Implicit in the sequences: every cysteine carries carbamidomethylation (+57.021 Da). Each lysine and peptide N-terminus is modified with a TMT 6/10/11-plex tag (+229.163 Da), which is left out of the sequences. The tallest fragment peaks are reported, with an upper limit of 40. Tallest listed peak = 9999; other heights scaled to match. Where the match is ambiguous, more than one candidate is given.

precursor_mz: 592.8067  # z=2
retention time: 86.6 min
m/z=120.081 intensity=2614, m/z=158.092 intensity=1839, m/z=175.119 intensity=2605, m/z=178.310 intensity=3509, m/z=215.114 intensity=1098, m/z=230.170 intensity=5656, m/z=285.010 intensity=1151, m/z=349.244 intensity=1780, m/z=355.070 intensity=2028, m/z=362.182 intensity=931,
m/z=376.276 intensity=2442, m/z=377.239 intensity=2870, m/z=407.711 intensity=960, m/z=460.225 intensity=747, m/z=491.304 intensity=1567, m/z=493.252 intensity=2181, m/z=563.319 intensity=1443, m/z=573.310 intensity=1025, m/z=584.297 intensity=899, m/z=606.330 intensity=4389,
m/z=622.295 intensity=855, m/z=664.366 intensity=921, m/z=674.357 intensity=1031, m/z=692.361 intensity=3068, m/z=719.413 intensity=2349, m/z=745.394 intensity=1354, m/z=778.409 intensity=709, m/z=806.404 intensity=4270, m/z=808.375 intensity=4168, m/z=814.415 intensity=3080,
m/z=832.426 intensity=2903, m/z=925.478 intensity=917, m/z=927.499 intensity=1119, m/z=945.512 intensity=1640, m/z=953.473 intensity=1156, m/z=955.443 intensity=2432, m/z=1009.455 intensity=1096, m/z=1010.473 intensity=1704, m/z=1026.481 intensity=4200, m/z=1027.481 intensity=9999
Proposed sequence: FWENFGR, probability 0.99
Molecular formula: C54[13C]4H78N13[15N]O13 | Monoisotopic mass: 1183.5977 Da | Matched intensity: 45% | Bond coverage: 6 of 6 | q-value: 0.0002 | Neutral mass: 1183.599 Da | Order not shown by the fragments: none
Matched peaks: y1 +R = 175.119; y4 +NFG = 493.252; y5 +E = 622.295; y6 +W = 808.375; b1 +F = 377.239; b2 +W = 563.319; b3 +E = 692.361; b4 +N = 806.404; b5 +F = 953.473; y1-NH3 = 158.092; y2-NH3 = 215.114; y3-NH3 = 362.182; b3-H2O = 674.357; a1 = 349.244; a3 = 664.366; a4 = 778.409; a5 = 925.478; p-NH3^2 = 584.297; Imm-F = 120.081; intact tag = 230.170

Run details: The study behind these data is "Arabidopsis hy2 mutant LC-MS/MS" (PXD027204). Organism of origin: Arabidopsis thaliana. The sample: strain: Col-4; material: seedlings; genotype: wild type; medium: half-strength Murashige and Skoog, 1% sucrose, agar; fraction: 5. Enzymatic digestion was performed using trypsin. The spectra come from Orbitrap Fusion Lumos, and fragmentation was by HCD.